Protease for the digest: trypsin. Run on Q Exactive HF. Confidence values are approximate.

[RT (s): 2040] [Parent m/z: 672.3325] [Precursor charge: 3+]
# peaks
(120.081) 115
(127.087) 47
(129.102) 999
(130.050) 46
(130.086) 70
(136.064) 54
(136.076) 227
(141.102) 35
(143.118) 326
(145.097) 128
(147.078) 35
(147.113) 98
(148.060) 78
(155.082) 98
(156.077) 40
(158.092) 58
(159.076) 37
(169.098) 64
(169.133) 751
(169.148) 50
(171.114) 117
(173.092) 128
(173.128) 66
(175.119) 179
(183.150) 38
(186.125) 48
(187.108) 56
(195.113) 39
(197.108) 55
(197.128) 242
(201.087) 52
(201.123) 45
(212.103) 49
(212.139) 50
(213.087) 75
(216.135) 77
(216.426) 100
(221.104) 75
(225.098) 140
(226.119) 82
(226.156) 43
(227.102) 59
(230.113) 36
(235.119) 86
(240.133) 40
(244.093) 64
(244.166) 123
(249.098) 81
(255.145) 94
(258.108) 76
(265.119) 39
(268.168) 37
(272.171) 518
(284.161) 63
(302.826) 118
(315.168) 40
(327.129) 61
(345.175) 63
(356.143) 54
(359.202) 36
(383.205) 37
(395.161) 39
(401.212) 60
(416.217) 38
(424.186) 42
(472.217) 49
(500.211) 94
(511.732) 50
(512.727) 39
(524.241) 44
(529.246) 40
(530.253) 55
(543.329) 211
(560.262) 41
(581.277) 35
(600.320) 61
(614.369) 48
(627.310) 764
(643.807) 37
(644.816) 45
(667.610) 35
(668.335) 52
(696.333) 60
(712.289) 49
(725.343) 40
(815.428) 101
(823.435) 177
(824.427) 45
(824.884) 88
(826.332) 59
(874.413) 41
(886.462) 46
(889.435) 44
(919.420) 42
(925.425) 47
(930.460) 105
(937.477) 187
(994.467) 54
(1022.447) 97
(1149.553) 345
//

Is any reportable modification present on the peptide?
No, none to report.

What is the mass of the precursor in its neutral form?
The expression (m/z − 1.00728) × 3 evaluates to 2013.976 Da.

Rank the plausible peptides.
1. AVPVSSTSHPDNPVPEEPR, very strong

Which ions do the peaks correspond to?
175.119 -> y1+ +R; 272.171 -> y2+ +P; 401.212 -> y3+ +E; 530.253 -> y4+ +E; 627.310 -> y5+ +P; 823.435 -> y7+ +PV; 937.477 -> y8+ +N; 1149.553 -> y10+ +PD; 643.807 -> y11++ +H; 824.884 -> y15++; 874.413 -> y16++ +V; 171.114 -> b2+ +AV; 268.168 -> b3+ +P; 158.092 -> y1-NH3+; 255.145 -> y2-NH3+; 383.205 -> y3-H2O+; 143.118 -> a2+; 284.161 -> int PVS; 327.129 -> int PDN; 356.143 -> int PEE; 424.186 -> int PDNP

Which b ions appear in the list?
b2 and b3.

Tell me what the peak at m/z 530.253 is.
m/z 530.253 is y4+: the last 4 residues (EEPR), charge 1+.